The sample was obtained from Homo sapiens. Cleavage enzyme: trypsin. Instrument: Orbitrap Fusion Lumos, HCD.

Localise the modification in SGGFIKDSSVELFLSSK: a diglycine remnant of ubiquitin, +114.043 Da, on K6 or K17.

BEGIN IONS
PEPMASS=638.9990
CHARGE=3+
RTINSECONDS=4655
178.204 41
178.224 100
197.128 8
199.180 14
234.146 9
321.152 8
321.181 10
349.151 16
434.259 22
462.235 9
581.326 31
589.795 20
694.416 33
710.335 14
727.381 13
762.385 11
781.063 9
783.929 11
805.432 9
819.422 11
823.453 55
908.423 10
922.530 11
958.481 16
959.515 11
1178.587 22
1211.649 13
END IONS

The site is K6, that is, SGGFIK[GG]DSSVELFLSSK. ion(s): y_5 at 581.326, y_6 at 694.416 and y_7 at 823.453 | fits: K6 | does not fit: K17.

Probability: 0.99
Peaks accounted for: 234.146 is y_2 | 321.181 is y_3 | 434.259 is y_4 | 581.326 is y_5 | 694.416 is y_6 | 823.453 is y_7 | 922.530 is y_8 | 727.381 is y_12++ | 783.929 is y_13++ | 349.151 is b_4 | 462.235 is b_5 | 805.432 is y_7-H2O